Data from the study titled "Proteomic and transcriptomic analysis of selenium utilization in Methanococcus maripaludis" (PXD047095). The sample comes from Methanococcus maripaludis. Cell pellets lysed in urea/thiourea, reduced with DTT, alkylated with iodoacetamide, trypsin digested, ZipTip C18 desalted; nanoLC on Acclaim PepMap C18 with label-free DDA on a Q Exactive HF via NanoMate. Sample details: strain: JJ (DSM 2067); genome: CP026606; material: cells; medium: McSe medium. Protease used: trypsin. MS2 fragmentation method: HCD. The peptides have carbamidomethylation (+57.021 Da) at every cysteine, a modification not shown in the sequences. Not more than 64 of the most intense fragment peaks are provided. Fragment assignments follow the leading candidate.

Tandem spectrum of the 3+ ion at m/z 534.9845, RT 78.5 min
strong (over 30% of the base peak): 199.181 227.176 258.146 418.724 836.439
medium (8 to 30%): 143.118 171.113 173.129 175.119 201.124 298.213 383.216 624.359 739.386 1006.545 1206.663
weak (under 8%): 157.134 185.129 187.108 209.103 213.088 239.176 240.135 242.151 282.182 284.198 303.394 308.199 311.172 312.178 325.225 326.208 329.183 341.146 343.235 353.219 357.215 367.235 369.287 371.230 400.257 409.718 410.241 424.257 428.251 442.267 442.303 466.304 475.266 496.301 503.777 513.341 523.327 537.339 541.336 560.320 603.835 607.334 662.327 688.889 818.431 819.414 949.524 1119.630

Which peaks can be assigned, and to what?
143.118 AV-CO internal, 157.134 LA-CO internal, 171.113 AV internal, 173.129 SL-CO internal, 175.119 y1, 185.129 LA internal, 187.108 VS internal, 199.181 a2, 201.124 SL internal, 209.103 AH internal, 213.088 PD internal, 227.176 b2, 240.135 AVS-H2O internal, 242.151 QI internal, 258.146 AVS internal, 284.198 LAV internal, 298.213 b3, 312.178 y2, 341.146 PDQ internal, 357.215 VSLG internal, 371.230 LAVS internal, 383.216 y3, 409.718 y7-H2O++, 418.724 y7++, 466.304 b5-H2O, 475.266 y8++, 496.301 y4, 503.777 y9++, 560.320 y10++, 603.835 y11++, 607.334 y5-NH3, 624.359 y5, 662.327 PDQIAH internal, 688.889 y13++, 739.386 y6, 818.431 y7-H2O, 819.414 y7-NH3, 836.439 y7, 949.524 y8, 1006.545 y9, 1119.630 y10, 1206.663 y11

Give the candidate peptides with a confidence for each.
LLAVSLGLPDQIAHR 99%

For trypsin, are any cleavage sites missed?
Zero.

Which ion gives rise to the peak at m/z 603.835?
The annotation at m/z 603.835 is y11++, which stands for the last 11 residues (SLGLPDQIAHR), charge 2+.

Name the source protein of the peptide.
GMP synthase [glutamine-hydrolyzing] subunit B (guaA_1, A0A2L1C854), residues 171 to 185.